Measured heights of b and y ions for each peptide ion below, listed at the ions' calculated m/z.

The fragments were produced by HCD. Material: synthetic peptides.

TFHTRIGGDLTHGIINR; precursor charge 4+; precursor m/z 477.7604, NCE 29
  mz = 175.1190 h = 9 ion = y1
  mz = 249.1234 h = 7 ion = b2
  mz = 289.1619 h = 3 ion = y2
  mz = 355.2088 h = 21 ion = y6^2
  mz = 386.1823 h = 4 ion = b3
  mz = 402.2459 h = 12 ion = y3
  mz = 405.7327 h = 4 ion = y7^2
  mz = 407.2219 h = 2 ion = b7^2
  mz = 446.2301 h = 4 ion = b12^3
  mz = 462.2747 h = 8 ion = y8^2
  mz = 465.2372 h = 6 ion = b13^3
  mz = 474.6039 h = 3 ion = y13^3
  mz = 487.2299 h = 3 ion = b4
  mz = 493.2462 h = 5 ion = b9^2
  mz = 508.2865 h = 22 ion = y14^3
  mz = 515.3300 h = 6 ion = y4
  mz = 548.2989 h = 11 ion = y10^2
  mz = 549.7881 h = 9 ion = b10^2
  mz = 553.9728 h = 100 ion = y15^3
  mz = 572.3515 h = 36 ion = y5
  mz = 576.8096 h = 5 ion = y11^2
  mz = 600.3120 h = 13 ion = b11^2
  mz = 602.9956 h = 9 ion = y16^3
  mz = 633.3517 h = 3 ion = y12^2
  mz = 709.4104 h = 8 ion = y6

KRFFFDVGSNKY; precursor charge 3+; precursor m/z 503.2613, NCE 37
  mz = 182.0812 h = 15 ion = y1
  mz = 216.6395 h = 3 ion = b3^2
  mz = 256.1292 h = 3 ion = y4^2
  mz = 285.2033 h = 7 ion = b2
  mz = 290.1737 h = 3 ion = b4^2
  mz = 310.1761 h = 27 ion = y2
  mz = 363.7079 h = 5 ion = b5^2
  mz = 421.2214 h = 30 ion = b6^2
  mz = 424.2191 h = 6 ion = y3
  mz = 432.2718 h = 6 ion = b3
  mz = 511.2511 h = 9 ion = y4
  mz = 568.2725 h = 48 ion = y5
  mz = 579.3401 h = 23 ion = b4
  mz = 667.3409 h = 12 ion = y6
  mz = 726.4086 h = 16 ion = b5
  mz = 782.3679 h = 6 ion = y7
  mz = 841.4355 h = 100 ion = b6
  mz = 940.5040 h = 3 ion = b7
  mz = 997.5254 h = 4 ion = b8
  mz = 1198.6003 h = 3 ion = b10

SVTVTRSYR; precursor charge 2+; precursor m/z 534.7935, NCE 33
  mz = 175.1190 h = 100 ion = y1
  mz = 187.1077 h = 67 ion = b2
  mz = 288.1554 h = 39 ion = b3
  mz = 338.1823 h = 9 ion = y2
  mz = 425.2143 h = 37 ion = y3
  mz = 441.7432 h = 34 ion = y7^2
  mz = 491.2774 h = 11 ion = y8^2
  mz = 682.3631 h = 10 ion = y5
  mz = 731.4046 h = 12 ion = b7
  mz = 882.4792 h = 25 ion = y7
  mz = 894.4680 h = 35 ion = b8

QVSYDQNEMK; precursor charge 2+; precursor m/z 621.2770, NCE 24
  mz = 147.1128 h = 12 ion = y1
  mz = 228.1343 h = 28 ion = b2
  mz = 278.1533 h = 15 ion = y2
  mz = 315.1663 h = 4 ion = b3
  mz = 407.1959 h = 3 ion = y3
  mz = 464.1975 h = 12 ion = y7^2
  mz = 507.7135 h = 24 ion = y8^2
  mz = 521.2388 h = 15 ion = y4
  mz = 557.2477 h = 1 ion = y9^2
  mz = 593.2566 h = 1 ion = b5
  mz = 649.2974 h = 22 ion = y5
  mz = 721.3151 h = 1 ion = b6
  mz = 764.3243 h = 64 ion = y6
  mz = 927.3876 h = 23 ion = y7
  mz = 1014.4197 h = 100 ion = y8
  mz = 1113.4882 h = 5 ion = y9

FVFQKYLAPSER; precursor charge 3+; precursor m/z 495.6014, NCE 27
  mz = 175.1190 h = 9 ion = y1
  mz = 244.6268 h = 40 ion = y4^2
  mz = 247.1441 h = 27 ion = b2
  mz = 280.1454 h = 5 ion = y5^2
  mz = 391.1936 h = 10 ion = y3
  mz = 394.2125 h = 2 ion = b3
  mz = 407.2183 h = 3 ion = b6^2
  mz = 463.7604 h = 1 ion = b7^2
  mz = 482.2665 h = 15 ion = y8^2
  mz = 488.2463 h = 100 ion = y4
  mz = 522.2711 h = 3 ion = b4
  mz = 546.2958 h = 5 ion = y9^2
  mz = 559.2834 h = 35 ion = y5
  mz = 619.8300 h = 66 ion = y10^2
  mz = 650.3661 h = 4 ion = b5
  mz = 669.3643 h = 14 ion = y11^2
  mz = 672.3675 h = 23 ion = y6
  mz = 813.4294 h = 13 ion = b6
  mz = 835.4308 h = 25 ion = y7
  mz = 926.5134 h = 6 ion = b7
  mz = 963.5258 h = 14 ion = y8
  mz = 997.5505 h = 4 ion = b8

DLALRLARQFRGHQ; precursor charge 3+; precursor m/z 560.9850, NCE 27
  mz = 147.0764 h = 100 ion = y1
  mz = 229.1183 h = 49 ion = b2
  mz = 300.1554 h = 18 ion = b3
  mz = 455.2851 h = 18 ion = b8^2
  mz = 556.8073 h = 13 ion = y9^2
  mz = 699.4099 h = 13 ion = b12^2
  mz = 767.9393 h = 43 ion = b13^2
  mz = 772.3849 h = 13 ion = y6

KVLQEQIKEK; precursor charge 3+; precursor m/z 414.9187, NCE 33
  mz = 147.1128 h = 100 ion = y1
  mz = 228.1707 h = 28 ion = b2
  mz = 276.1554 h = 66 ion = y2
  mz = 341.2547 h = 25 ion = b3
  mz = 404.2504 h = 83 ion = y3
  mz = 469.3133 h = 10 ion = b4
  mz = 484.3004 h = 16 ion = b8^2
  mz = 508.2928 h = 49 ion = y8^2
  mz = 517.3344 h = 57 ion = y4
  mz = 557.8270 h = 14 ion = y9^2
  mz = 598.3559 h = 29 ion = b5
  mz = 645.3930 h = 28 ion = y5
  mz = 726.4145 h = 15 ion = b6
  mz = 774.4356 h = 64 ion = y6
  mz = 902.4942 h = 46 ion = y7
  mz = 1015.5782 h = 18 ion = y8

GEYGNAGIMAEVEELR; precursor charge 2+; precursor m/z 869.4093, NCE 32
  mz = 175.1190 h = 15 ion = y1
  mz = 187.0713 h = 7 ion = b2
  mz = 288.2030 h = 16 ion = y2
  mz = 350.1347 h = 4 ion = b3
  mz = 407.1561 h = 3 ion = b4
  mz = 417.2456 h = 8 ion = y3
  mz = 546.2882 h = 10 ion = y4
  mz = 592.2361 h = 5 ion = b6
  mz = 645.3566 h = 19 ion = y5
  mz = 649.2576 h = 4 ion = b7
  mz = 774.3992 h = 21 ion = y6
  mz = 845.4363 h = 41 ion = y7
  mz = 976.4768 h = 98 ion = y8
  mz = 1089.5609 h = 23 ion = y9
  mz = 1146.5823 h = 100 ion = y10
  mz = 1217.6195 h = 37 ion = y11
  mz = 1331.6624 h = 12 ion = y12
  mz = 1388.6838 h = 18 ion = y13
  mz = 1551.7472 h = 3 ion = y14

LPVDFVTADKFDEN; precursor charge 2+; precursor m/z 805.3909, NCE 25
  mz = 133.0608 h = 15 ion = y1
  mz = 211.1441 h = 41 ion = b2
  mz = 262.1034 h = 11 ion = y2
  mz = 310.2125 h = 28 ion = b3
  mz = 377.1303 h = 10 ion = y3
  mz = 425.2395 h = 44 ion = b4
  mz = 524.1987 h = 9 ion = y4
  mz = 543.7951 h = 1 ion = b10^2
  mz = 572.3079 h = 37 ion = b5
  mz = 617.3293 h = 5 ion = b11^2
  mz = 652.2937 h = 15 ion = y5
  mz = 671.3763 h = 53 ion = b6
  mz = 674.8428 h = 34 ion = b12^2
  mz = 700.3224 h = 2 ion = y12^2
  mz = 739.3641 h = 43 ion = b13^2
  mz = 748.8488 h = 100 ion = y13^2
  mz = 767.3206 h = 23 ion = y6
  mz = 772.4240 h = 13 ion = b7
  mz = 838.3577 h = 30 ion = y7
  mz = 843.4611 h = 9 ion = b8
  mz = 939.4054 h = 80 ion = y8
  mz = 958.4880 h = 13 ion = b9
  mz = 1038.4739 h = 36 ion = y9
  mz = 1086.5830 h = 8 ion = b10
  mz = 1185.5422 h = 21 ion = y10
  mz = 1233.6514 h = 8 ion = b11
  mz = 1300.5692 h = 32 ion = y11
  mz = 1348.6783 h = 10 ion = b12
  mz = 1399.6376 h = 18 ion = y12
  mz = 1477.7209 h = 5 ion = b13
  mz = 1496.6903 h = 4 ion = y13

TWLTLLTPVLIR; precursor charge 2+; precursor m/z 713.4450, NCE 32
  mz = 175.1190 h = 19 ion = y1
  mz = 288.1343 h = 100 ion = b2
  mz = 288.2030 h = 4 ion = y2
  mz = 349.7316 h = 1 ion = y6^2
  mz = 401.2183 h = 13 ion = b3
  mz = 401.2871 h = 3 ion = y3
  mz = 502.2660 h = 7 ion = b4
  mz = 597.4083 h = 36 ion = y5
  mz = 615.3501 h = 3 ion = b5
  mz = 698.4559 h = 51 ion = y6
  mz = 811.5400 h = 67 ion = y7
  mz = 829.4818 h = 1 ion = b7
  mz = 924.6241 h = 37 ion = y8
  mz = 1025.6718 h = 66 ion = y9
  mz = 1138.7559 h = 46 ion = y10

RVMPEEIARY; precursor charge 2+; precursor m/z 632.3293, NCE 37
  mz = 182.0812 h = 9 ion = y1
  mz = 256.1768 h = 6 ion = b2
  mz = 307.1600 h = 2 ion = b5^2
  mz = 338.1823 h = 4 ion = y2
  mz = 371.6812 h = 3 ion = b6^2
  mz = 387.2173 h = 25 ion = b3
  mz = 409.2194 h = 5 ion = y3
  mz = 428.2233 h = 2 ion = b7^2
  mz = 439.2243 h = 7 ion = y7^2
  mz = 484.2701 h = 2 ion = b4
  mz = 504.7446 h = 2 ion = y8^2
  mz = 522.3035 h = 22 ion = y4
  mz = 541.7924 h = 19 ion = b9^2
  mz = 613.3126 h = 36 ion = b5
  mz = 651.3461 h = 19 ion = y5
  mz = 742.3552 h = 100 ion = b6
  mz = 780.3887 h = 8 ion = y6
  mz = 855.4393 h = 26 ion = b7
  mz = 877.4414 h = 46 ion = y7
  mz = 926.4764 h = 27 ion = b8
  mz = 1008.4819 h = 32 ion = y8
  mz = 1107.5503 h = 20 ion = y9

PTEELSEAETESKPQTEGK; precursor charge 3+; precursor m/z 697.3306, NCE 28
  mz = 147.1128 h = 9 ion = y1
  mz = 199.1077 h = 46 ion = b2
  mz = 204.1343 h = 29 ion = y2
  mz = 328.1503 h = 14 ion = b3
  mz = 330.1716 h = 4 ion = y6^2
  mz = 333.1768 h = 5 ion = y3
  mz = 434.2245 h = 10 ion = y4
  mz = 437.7351 h = 10 ion = y8^2
  mz = 457.1929 h = 31 ion = b4
  mz = 502.2564 h = 5 ion = y9^2
  mz = 552.7802 h = 27 ion = y10^2
  mz = 570.2770 h = 22 ion = b5
  mz = 652.8201 h = 22 ion = y12^2
  mz = 657.3090 h = 6 ion = b6
  mz = 659.3359 h = 74 ion = y6
  mz = 717.3414 h = 14 ion = y13^2
  mz = 760.8574 h = 65 ion = y14^2
  mz = 786.3516 h = 9 ion = b7
  mz = 787.4308 h = 12 ion = y7
  mz = 817.3994 h = 43 ion = y15^2
  mz = 857.3887 h = 11 ion = b8
  mz = 874.4629 h = 23 ion = y8
  mz = 881.9207 h = 41 ion = y16^2
  mz = 946.4420 h = 100 ion = y17^2
  mz = 986.4313 h = 11 ion = b9
  mz = 996.9658 h = 96 ion = y18^2
  mz = 1003.5055 h = 12 ion = y9
  mz = 1104.5531 h = 16 ion = y10
  mz = 1304.6328 h = 7 ion = y12

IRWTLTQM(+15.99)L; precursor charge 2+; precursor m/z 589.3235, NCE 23
  mz = 132.1019 h = 3 ion = y1
  mz = 270.1924 h = 12 ion = b2
  mz = 279.1373 h = 64 ion = y2
  mz = 386.2292 h = 1 ion = b6^2
  mz = 407.1959 h = 15 ion = y3
  mz = 450.2585 h = 17 ion = b7^2
  mz = 456.2718 h = 4 ion = b3
  mz = 508.2436 h = 27 ion = y4
  mz = 523.7762 h = 100 ion = b8^2
  mz = 532.7815 h = 1 ion = y8^2
  mz = 557.3195 h = 92 ion = b4
  mz = 621.3276 h = 9 ion = y5
  mz = 670.4035 h = 54 ion = b5
  mz = 722.3753 h = 2 ion = y6
  mz = 771.4512 h = 39 ion = b6
  mz = 899.5098 h = 83 ion = b7
  mz = 908.4546 h = 12 ion = y7
  mz = 1046.5452 h = 14 ion = b8
  mz = 1064.5558 h = 4 ion = y8

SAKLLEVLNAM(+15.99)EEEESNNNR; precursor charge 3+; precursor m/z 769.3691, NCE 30
  mz = 175.1190 h = 24 ion = y1
  mz = 287.1714 h = 12 ion = b3
  mz = 289.1619 h = 14 ion = y2
  mz = 400.2554 h = 30 ion = b4
  mz = 403.2048 h = 18 ion = y3
  mz = 484.7924 h = 16 ion = b9^2
  mz = 513.3395 h = 42 ion = b5
  mz = 517.2477 h = 36 ion = y4
  mz = 520.3110 h = 26 ion = b10^2
  mz = 604.2798 h = 100 ion = y5
  mz = 634.2464 h = 12 ion = y10^2
  mz = 642.3821 h = 37 ion = b6
  mz = 733.3223 h = 85 ion = y6
  mz = 741.4505 h = 77 ion = b7
  mz = 854.5346 h = 47 ion = b8
  mz = 862.3649 h = 96 ion = y7
  mz = 968.5775 h = 22 ion = b9
  mz = 991.4075 h = 69 ion = y8
  mz = 1039.6146 h = 17 ion = b10
  mz = 1120.4502 h = 61 ion = y9
  mz = 1267.4856 h = 17 ion = y10
  mz = 1338.5227 h = 12 ion = y11